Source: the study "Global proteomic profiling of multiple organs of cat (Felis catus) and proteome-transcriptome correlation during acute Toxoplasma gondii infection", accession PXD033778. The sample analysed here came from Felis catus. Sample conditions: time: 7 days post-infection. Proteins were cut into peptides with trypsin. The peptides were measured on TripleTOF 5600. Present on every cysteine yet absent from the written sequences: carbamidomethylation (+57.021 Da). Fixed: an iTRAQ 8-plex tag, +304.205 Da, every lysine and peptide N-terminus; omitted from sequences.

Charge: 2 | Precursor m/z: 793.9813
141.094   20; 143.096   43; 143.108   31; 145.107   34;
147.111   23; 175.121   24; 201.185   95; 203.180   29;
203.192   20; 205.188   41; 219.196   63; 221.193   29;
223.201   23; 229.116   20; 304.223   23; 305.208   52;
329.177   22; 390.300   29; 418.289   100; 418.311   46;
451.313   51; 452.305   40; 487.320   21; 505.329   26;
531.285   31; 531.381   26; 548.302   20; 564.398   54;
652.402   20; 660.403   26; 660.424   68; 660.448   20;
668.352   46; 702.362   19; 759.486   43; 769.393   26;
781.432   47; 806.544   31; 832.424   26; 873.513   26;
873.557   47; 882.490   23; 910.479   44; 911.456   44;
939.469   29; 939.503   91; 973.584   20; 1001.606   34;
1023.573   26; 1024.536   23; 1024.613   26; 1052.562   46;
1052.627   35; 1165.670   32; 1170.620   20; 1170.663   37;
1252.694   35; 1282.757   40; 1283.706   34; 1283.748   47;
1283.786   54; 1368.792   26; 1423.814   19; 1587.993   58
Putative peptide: ISFEELLK
Probability correct: 99%
Modified residues: only the fixed ones
Chemical formula: C60[13C]14H123N15[15N]2O20
Calculated monoisotopic mass: 1585.9541 Da
Mass error: -3.8 ppm
Intensity explained: 20%
Organism: Felis catus
Neutral mass: 1585.948 Da
Fragment matches:
451.313	y1 +K
564.398	y2 +L
806.544	y4 +EL
418.289	b1 +I
505.329	b2 +S
652.402	b3 +F
781.432	b4 +E
910.479	b5 +E
1023.573	b6 +L
660.448	y3-NH3
487.320	b2-H2O
390.300	a1